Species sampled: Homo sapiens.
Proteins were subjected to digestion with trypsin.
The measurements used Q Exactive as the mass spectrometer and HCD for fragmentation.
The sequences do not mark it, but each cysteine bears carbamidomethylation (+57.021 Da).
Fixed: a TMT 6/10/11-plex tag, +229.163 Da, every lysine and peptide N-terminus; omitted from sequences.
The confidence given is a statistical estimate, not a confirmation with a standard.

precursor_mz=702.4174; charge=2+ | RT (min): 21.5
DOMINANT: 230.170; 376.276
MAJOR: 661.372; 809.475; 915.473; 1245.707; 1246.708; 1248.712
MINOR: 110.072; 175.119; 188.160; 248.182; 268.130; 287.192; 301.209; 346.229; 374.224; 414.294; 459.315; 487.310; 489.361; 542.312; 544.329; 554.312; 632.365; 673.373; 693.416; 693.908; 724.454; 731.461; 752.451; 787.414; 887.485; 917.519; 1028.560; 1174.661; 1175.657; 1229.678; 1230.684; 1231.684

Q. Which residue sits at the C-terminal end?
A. It is lysine (K).

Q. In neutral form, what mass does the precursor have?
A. The expression (m/z − 1.00728) × 2 evaluates to 1402.820 Da.

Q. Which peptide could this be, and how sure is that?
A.
#1 GSIGENQIK (0.99)

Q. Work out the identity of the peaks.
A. 376.276 (y(1)); 489.361 (y(2)); 731.461 (y(4)); 917.519 (y(6)); 287.192 (b(1)); 374.224 (b(2)); 487.310 (b(3)); 544.329 (b(4)); 673.373 (b(5)); 787.414 (b(6)); 915.473 (b(7)); 1028.560 (b(8)); 346.229 (a(2)); 459.315 (a(3)); 887.485 (a(7)); 693.416 (parent-H2O++); 693.908 (parent-NH3++); 230.170 (whole tag)

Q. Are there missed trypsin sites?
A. None.